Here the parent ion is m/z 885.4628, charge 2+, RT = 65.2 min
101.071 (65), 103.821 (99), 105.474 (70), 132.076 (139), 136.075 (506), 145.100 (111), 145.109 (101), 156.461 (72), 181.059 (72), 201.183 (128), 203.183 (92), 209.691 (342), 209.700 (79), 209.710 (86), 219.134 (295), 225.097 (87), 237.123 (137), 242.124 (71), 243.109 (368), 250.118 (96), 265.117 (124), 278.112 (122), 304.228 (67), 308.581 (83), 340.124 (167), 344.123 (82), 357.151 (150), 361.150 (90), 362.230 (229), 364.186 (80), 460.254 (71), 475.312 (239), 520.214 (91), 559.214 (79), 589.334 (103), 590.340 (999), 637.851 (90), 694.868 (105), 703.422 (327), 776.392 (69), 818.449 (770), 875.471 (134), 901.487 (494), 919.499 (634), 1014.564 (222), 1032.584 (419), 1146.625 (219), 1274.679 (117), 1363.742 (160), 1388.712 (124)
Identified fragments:
| m/z | ion |
|---|---|
| 219.134 | y2 +TV |
| 362.230 | b1 +(+304.21)-G |
| 475.312 | b2 +L |
| 590.340 | b3 +D |
| 703.422 | b4 +I |
| 818.449 | b5 +D |
| 919.499 | b6 +T |
| 1032.584 | b7 +I |
| 1146.625 | b8 +N |
| 1274.679 | b9 +Q |
| 1388.712 | b10 +N |
| 364.186 | y3-H2O |
| 901.487 | b6-H2O |
| 1014.564 | b7-H2O |
| 237.123 | int(YT-CO) |
| 243.109 | int(NQ) |
| 250.118 | int(NY-CO) |
| 265.117 | int(YT) |
| 278.112 | int(NY) |
| 357.151 | int(NQN) |
| 520.214 | int(NQNY) |
| 101.071 | Q immonium |
| 136.075 | Y immonium |
What it could be:
1. (+304.21)-GLDIDTINQNYTV | confident, 99%
PTMs: an iTRAQ 8-plex tag on the N-terminus; Formula: C70[13C]7H124N19[15N]O27; Intensity explained: 71%; Bonds covered: 11 of 12; Order not shown by the fragments: T12-V13

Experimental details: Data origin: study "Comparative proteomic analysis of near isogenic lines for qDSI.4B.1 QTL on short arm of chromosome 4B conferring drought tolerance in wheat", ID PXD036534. In terms of species, the sample is from Triticum aestivum. Experimental condition: strain: near-isogenic line pair qDSI.4B.1-8; material: flag leaf; time: 7 days after anthesis; fraction: 8. For digestion, trypsin was used. Mass spectrometer used: Q Exactive HF.